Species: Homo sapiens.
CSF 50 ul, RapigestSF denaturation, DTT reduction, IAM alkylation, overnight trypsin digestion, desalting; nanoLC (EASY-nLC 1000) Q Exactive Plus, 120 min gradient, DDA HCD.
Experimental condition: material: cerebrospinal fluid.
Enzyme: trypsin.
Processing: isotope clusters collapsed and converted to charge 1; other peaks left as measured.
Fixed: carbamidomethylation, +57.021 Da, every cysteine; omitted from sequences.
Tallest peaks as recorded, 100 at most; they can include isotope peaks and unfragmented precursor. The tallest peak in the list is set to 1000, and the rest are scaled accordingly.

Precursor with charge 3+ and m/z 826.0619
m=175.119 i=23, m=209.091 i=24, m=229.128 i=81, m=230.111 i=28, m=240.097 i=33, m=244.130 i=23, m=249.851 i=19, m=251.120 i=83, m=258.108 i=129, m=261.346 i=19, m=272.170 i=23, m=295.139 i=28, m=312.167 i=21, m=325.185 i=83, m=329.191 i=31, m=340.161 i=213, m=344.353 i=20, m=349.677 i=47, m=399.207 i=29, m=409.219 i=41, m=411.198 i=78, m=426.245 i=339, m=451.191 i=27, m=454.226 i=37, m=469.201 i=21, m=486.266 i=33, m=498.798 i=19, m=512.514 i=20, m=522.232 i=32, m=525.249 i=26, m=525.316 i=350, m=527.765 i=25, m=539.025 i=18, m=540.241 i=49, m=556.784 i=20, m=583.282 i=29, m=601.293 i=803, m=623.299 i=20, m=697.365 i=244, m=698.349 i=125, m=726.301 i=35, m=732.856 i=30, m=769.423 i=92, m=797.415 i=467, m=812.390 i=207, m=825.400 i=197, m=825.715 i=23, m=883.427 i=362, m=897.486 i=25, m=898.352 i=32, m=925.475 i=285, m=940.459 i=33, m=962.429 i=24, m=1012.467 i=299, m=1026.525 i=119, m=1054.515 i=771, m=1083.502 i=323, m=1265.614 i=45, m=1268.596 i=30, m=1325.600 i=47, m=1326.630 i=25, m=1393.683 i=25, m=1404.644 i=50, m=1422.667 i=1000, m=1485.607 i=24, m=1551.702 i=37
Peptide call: RESLDPVQEPGGQAEADGDVPGPR
Match probability: 0.99
Modified residues: none
Calculated monoisotopic mass: 2475.1626 Da
Error: +0.5 ppm
Share of listed intensity explained: 88%
Bond coverage: 19 of 23
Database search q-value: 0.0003
Identified fragments: 175.119 [y1 +R], 272.170 [y2 +P], 329.191 [y3 +G], 426.245 [y4 +P], 525.316 [y5 +V], 697.365 [y7 +GD], 812.390 [y8 +D], 883.427 [y9 +A], 1012.467 [y10 +E], 1083.502 [y11 +A], 1268.596 [y13 +GQ], 1325.600 [y14 +G], 1422.667 [y15 +P], 1551.702 [y16 +E], 486.266 [b4], 601.293 [b5 +D], 698.349 [b6 +P], 349.677 [b6^2+], 797.415 [b7 +V], 399.207 [b7^2+], 925.475 [b8 +Q], 1054.515 [b9 +E], 527.765 [b9^2+], 1265.614 [b12 +PGG], 1393.683 [b13 +Q], 732.856 [b14^2+ +A], 312.167 [y3-17], 409.219 [y4-17], 1404.644 [y15-18], 583.282 [b5-18], 454.226 [b8-18^2+], 769.423 [a7], 1026.525 [a9], 230.111 [internal QE-28], 240.097 [internal QE-18], 258.108 [internal QE], 325.185 [internal PVQ], 340.161 [internal PGGQ], 411.198 [internal PGGQA], 540.241 [internal PGGQAE]